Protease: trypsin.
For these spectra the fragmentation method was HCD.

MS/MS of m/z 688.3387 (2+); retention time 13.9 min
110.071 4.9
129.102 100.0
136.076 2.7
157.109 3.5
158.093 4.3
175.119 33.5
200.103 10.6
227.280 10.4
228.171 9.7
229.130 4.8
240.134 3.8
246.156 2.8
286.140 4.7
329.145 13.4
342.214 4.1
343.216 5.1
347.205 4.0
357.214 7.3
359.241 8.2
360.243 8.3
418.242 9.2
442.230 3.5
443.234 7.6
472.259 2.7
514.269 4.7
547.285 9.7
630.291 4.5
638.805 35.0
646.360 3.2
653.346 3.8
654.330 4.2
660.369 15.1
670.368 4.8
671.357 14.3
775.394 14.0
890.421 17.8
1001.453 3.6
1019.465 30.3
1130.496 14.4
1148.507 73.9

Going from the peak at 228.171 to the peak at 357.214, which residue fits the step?
Spacing 129.043 -> glutamate (E), residue mass 129.043.

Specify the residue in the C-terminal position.
It is arginine (R).

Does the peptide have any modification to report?
No, there is none to report.

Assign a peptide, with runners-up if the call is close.
VKEEDDIEAATR 98%

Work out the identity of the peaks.
y1+ 175.119; y3+ 347.205; y4+ 418.242; y5+ 547.285; y6+ 660.369; y7+ 775.394; y8+ 890.421; y9+ 1019.465; y10+ 1148.507; y11++ 638.805; b2+ 228.171; b3+ 357.214; y1-H2O+ 157.109; y1-NH3+ 158.093; y9-H2O+ 1001.453; y10-H2O+ 1130.496; y11-NH3++ 630.291

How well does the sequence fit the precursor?
The theoretical value, m/z 688.3386, yields a relative error of +0.1 ppm.

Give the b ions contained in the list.
b2 and b3.